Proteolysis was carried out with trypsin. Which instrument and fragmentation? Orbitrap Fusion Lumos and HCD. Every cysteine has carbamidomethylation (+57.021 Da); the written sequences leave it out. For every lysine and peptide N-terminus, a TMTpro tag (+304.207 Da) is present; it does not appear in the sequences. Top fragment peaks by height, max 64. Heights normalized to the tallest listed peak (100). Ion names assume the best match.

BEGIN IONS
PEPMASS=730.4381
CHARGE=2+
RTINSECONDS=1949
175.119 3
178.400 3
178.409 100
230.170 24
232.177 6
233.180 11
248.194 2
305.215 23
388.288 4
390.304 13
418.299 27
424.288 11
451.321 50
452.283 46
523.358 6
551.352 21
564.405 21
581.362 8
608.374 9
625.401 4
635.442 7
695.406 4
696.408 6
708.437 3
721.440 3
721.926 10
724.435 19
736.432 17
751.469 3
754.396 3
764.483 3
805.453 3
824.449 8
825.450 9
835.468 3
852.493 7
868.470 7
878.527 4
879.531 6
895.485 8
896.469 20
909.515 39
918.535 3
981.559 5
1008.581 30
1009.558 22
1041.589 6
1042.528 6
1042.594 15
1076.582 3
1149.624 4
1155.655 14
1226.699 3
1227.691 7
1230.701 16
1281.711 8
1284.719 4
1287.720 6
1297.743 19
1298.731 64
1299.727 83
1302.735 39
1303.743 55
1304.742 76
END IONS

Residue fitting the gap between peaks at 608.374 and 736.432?
That is a gap of 128.058, so it matches glutamine (Q) (residue mass 128.059).

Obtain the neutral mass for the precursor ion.
Neutral mass = 2 × (m/z − 1.00728) = 1458.862 Da.

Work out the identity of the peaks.
  451.32 y1
  564.41 y2
  724.44 y3
  852.49 y4
  909.52 y5
  1008.58 y6
  452.28 b1
  551.35 b2
  608.37 b3
  736.43 b4
  896.47 b5
  835.47 y4-NH3
  424.29 a1
  523.36 a2
  708.44 a4
  868.47 a5
  721.93 precursor-NH3++
  305.22 tag ion

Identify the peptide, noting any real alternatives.
FVGQCIK
Probability correct: 0.90
Other candidates: nothing close

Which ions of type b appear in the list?
b1, b2, b3, b4 and b5.

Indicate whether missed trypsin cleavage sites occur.
None were missed.

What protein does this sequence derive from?
Box C/D snoRNA protein 1 (ZNHIT6, Q9NWK9), residues 167 to 173.